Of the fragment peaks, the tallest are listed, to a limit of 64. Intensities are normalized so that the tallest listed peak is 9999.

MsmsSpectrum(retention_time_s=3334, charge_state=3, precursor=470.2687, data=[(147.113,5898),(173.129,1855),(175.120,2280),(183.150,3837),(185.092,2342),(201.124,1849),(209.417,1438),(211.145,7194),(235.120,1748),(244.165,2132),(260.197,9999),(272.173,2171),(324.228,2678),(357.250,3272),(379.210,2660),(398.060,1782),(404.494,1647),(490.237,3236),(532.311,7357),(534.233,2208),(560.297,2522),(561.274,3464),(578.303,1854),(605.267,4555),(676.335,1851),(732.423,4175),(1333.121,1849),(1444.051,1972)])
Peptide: QLHQAVSIGQSLK (prob. 99%)
Elemental formula: C61H105N19O19
Theoretical neutral mass: 1407.7834 Da
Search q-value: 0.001
Organism: Mus musculus
Stretches of unproven order: Q1-H3, Q4-A5, S7-I8, G9-S11
Ions assigned: y1+ at 147.11 | y2+ at 260.20 | y5+ at 532.31 | y7+ at 732.42 | b3+ at 379.21 | b5+ at 578.30 | b4-NH3+ at 490.24 | b5-H2O+ at 560.30 | b5-NH3+ at 561.27 | internal SI-CO at 173.13 | internal SI at 201.12

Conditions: The sample is from Mus musculus. The digesting enzyme was trypsin. How were the spectra acquired? On Orbitrap Exploris 480, using HCD.